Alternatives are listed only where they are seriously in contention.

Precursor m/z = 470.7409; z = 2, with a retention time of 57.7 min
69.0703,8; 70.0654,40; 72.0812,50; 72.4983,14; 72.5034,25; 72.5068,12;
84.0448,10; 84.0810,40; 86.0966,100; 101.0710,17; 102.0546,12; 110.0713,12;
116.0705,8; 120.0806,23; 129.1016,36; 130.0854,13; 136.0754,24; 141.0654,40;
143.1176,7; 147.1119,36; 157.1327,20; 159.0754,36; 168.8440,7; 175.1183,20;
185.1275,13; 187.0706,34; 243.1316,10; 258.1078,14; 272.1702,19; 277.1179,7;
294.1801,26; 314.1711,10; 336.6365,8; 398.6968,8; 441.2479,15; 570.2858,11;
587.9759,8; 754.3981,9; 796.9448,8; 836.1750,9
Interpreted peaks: 84.0448 [imm E-H2O]; 84.0810 [imm K-NH3]; 86.0966 [imm L/I]; 102.0546 [imm E]; 120.0806 [imm F]; 129.1016 [y1-H2O]; 130.0854 [y1-NH3]; 147.1119 [y1]; 159.0754 [a2]; 187.0706 [b2]; 258.1078 [b3]; 294.1801 [y2]; 314.1711 [AIE internal]; 441.2479 [y3]; 570.2858 [y4]
Putative peptide: ADAIEFFK (confidence 99%)
Modifications: none
Molecular formula: C45H65N9O13
Calculated monoisotopic mass: 939.4702 Da
Mass error: -3.1 ppm
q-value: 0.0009
Organism: Nitrospira moscoviensis
Order not fixed by the main ion series: A1-D2

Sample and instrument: In terms of species, the sample is from Nitrospira moscoviensis. The sample: run type: fraction series; strain: M-1; genome: NZ_CP011801.1; material: cells; medium: NOB mineral salts medium with nitrite; setting: membrane bioreactor, steady state; extract: soluble protein fraction, high pH reversed-phase fractionated; fraction: high pH fraction 3. The proteins underwent trypsin digestion. Spectra from Q Exactive.